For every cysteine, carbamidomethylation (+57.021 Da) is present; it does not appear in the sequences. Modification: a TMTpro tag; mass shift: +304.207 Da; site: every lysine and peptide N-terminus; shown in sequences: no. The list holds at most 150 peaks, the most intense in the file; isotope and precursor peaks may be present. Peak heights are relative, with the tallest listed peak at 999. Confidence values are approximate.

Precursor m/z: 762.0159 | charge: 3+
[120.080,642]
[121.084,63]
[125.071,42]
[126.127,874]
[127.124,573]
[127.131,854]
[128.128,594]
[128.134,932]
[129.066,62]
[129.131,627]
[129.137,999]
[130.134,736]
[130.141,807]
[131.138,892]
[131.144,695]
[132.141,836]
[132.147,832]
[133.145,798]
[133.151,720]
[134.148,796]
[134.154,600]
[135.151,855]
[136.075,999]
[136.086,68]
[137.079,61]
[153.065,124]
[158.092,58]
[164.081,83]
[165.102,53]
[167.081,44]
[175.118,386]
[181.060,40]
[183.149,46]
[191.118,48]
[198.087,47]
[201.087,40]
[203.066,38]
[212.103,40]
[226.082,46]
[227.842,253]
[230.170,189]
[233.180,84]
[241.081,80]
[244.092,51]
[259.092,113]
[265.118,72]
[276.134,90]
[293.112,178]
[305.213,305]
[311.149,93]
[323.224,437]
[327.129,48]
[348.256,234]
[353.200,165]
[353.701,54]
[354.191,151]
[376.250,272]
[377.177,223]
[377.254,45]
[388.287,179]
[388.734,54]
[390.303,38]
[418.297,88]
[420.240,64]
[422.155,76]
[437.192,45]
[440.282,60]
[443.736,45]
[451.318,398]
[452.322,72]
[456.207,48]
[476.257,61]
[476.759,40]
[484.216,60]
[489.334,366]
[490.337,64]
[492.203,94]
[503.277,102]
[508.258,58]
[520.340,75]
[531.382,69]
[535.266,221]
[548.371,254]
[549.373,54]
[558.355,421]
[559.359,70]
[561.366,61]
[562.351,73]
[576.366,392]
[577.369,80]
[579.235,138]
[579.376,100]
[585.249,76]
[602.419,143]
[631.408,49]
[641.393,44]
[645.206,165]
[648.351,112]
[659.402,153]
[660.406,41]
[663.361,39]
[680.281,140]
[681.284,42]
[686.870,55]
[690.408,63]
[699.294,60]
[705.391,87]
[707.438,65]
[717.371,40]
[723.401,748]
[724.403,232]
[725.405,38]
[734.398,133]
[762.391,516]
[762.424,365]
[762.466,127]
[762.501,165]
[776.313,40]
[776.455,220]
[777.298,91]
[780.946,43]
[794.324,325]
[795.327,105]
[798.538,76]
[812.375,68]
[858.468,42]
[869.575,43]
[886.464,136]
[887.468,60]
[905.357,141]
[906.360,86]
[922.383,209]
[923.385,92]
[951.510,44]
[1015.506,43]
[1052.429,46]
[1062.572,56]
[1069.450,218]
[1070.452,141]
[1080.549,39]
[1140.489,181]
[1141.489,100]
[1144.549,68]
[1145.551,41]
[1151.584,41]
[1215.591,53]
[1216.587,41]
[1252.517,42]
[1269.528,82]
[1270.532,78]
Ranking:
1) ALSM[Oxidation]YEEAFQNTSDSDR: near certain
Elemental formula: C89[13C]7H147N23[15N]2O37S
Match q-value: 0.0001
From protein: Nuclear pore complex protein Nup98-Nup96 (NUP98, P52948)
Protein positions: 1445-1461
Organism: Homo sapiens
Measured neutral mass: 2283.026 Da
Residues the ladder does not order: S15-D16
Labelled peaks: {"129.137": "reporter", "136.075": "immonium Y", "128.134": "reporter", "131.138": "reporter", "126.127": "reporter", "135.151": "reporter", "127.131": "reporter", "132.141": "reporter", "132.147": "reporter", "130.141": "reporter", "133.145": "reporter", "134.148": "reporter", "723.401": "b4", "130.134": "reporter", "133.151": "reporter", "131.144": "reporter", "120.080": "immonium F", "129.131": "reporter", "134.154": "reporter", "128.128": "reporter", "127.124": "reporter", "558.355": "b3-18", "576.366": "b3", "175.118": "y1", "489.334": "b2", "794.324": "y7", "305.213": "whole tag", "376.250": "b1", "548.371": "a3", "348.256": "a1", "724.403": "b4 M+1", "377.177": "y3", "1069.450": "y9", "922.383": "y8", "1140.489": "y10", "293.112": "internal YE", "659.402": "b4-64", "905.357": "y8-17", "1070.452": "y9 M+1", "680.281": "y6", "579.235": "y5", "886.464": "b5", "259.092": "internal EE", "795.327": "y7 M+1", "1141.489": "y10 M+1", "492.203": "y4", "923.385": "y8 M+1", "777.298": "y7-17", "276.134": "internal FQ", "705.391": "b4-18", "906.360": "y8-17 M+1", "1269.528": "y11", "241.081": "internal EE-18", "577.369": "b3 M+1", "1270.532": "y11 M+1", "422.155": "internal YEE", "265.118": "internal YE-28", "559.359": "b3-18 M+1", "1144.549": "b7", "490.337": "b2 M+1", "121.084": "immonium F M+1", "137.079": "immonium Y M+1", "887.468": "b5 M+1", "158.092": "y1-17", "549.373": "a3 M+1", "1215.591": "b8", "1052.429": "y9-17", "377.254": "b1 M+1", "951.510": "b6-64", "1015.506": "b6", "858.468": "a5", "681.284": "y6 M+1", "1216.587": "b8 M+1", "1145.551": "b7 M+1", "1151.584": "b8-64", "660.406": "b4-64 M+1", "201.087": "internal EA", "776.313": "y7-18", "1080.549": "b7-64", "725.405": "b4 M+2", "203.066": "internal SD"}

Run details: The sample originates from Homo sapiens. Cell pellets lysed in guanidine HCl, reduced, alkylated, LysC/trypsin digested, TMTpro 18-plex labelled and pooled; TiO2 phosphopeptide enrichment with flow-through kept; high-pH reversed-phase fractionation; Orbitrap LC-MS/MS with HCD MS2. Conditions of this sample: method: TMTpro 18-plex, Orbitrap HCD MS2. The proteins had been digested by trypsin. The experiment used HCD for fragmentation.